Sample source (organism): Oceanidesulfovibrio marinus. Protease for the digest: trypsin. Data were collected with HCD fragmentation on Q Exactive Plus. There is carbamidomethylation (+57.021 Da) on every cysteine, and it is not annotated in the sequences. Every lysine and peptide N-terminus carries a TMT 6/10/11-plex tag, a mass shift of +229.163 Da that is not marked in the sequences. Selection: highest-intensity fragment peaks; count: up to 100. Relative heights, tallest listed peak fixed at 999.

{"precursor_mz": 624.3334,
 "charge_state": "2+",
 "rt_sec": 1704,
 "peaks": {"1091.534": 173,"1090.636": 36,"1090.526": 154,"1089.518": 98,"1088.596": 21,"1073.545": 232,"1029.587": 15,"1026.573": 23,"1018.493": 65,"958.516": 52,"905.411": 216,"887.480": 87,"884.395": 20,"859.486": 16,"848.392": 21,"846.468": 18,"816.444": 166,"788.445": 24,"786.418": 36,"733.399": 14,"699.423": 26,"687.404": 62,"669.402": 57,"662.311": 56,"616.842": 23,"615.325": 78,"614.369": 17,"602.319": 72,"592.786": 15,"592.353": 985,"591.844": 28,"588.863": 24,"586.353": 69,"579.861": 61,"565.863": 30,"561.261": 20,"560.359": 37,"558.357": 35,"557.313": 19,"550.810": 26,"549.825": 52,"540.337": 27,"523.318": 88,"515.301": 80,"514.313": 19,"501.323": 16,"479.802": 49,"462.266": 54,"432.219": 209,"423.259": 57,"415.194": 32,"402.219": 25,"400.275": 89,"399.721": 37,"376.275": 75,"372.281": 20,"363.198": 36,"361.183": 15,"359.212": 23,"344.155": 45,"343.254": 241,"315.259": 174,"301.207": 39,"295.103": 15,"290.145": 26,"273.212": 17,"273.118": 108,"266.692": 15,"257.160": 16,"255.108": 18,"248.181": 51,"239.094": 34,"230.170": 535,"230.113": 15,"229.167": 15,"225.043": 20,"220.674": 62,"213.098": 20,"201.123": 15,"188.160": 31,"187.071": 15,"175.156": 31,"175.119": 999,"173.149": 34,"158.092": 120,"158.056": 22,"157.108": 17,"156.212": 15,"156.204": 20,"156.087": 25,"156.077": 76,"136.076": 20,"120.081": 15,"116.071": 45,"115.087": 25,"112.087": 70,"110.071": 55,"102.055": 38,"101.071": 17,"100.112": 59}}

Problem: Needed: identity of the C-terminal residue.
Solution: Arginine [R].

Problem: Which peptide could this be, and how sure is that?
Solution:
  IGWTEAADR: near certain

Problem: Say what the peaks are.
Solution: 175.119 [y1 +R], 290.145 [y2 +D], 361.183 [y3 +A], 432.219 [y4 +A], 561.261 [y5 +E], 662.311 [y6 +T], 848.392 [y7 +W], 905.411 [y8 +G], 343.254 [b1 +I], 400.275 [b2 +G], 586.353 [b3 +W], 687.404 [b4 +T], 816.444 [b5 +E], 887.480 [b6 +A], 958.516 [b7 +A], 1073.545 [b8 +D], 157.108 [y1-18], 158.092 [y1-17], 273.118 [y2-17], 344.155 [y3-17], 415.194 [y4-17], 315.259 [a1], 372.281 [a2], 558.357 [a3], 788.445 [a5], 859.486 [a6], 615.325 [parent-18^2+], 187.071 [int AD], 102.055 [immonium E], 112.087 [immonium R-17], 230.170 [tag ion]

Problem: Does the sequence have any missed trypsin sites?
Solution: No missed cleavages.